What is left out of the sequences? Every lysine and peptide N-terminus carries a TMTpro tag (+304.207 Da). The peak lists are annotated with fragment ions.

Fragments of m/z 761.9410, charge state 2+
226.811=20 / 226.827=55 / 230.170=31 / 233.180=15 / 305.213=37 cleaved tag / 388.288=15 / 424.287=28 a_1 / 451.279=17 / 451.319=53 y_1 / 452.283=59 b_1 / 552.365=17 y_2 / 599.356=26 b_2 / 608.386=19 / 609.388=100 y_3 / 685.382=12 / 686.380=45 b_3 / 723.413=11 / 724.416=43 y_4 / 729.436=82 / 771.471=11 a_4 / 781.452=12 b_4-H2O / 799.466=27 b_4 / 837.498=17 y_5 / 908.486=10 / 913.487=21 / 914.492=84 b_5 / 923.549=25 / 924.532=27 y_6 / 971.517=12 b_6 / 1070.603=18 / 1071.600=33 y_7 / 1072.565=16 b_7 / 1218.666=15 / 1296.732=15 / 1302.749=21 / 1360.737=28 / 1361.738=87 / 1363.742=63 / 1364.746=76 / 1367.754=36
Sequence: FFSIDGTK - 99%
Mods: only the fixed ones
Matched intensity: 48%
Measured neutral mass: 1521.867 Da
Order taken from the database: none

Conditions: Enzyme used for proteolysis: trypsin. Acquired on Orbitrap Fusion Lumos.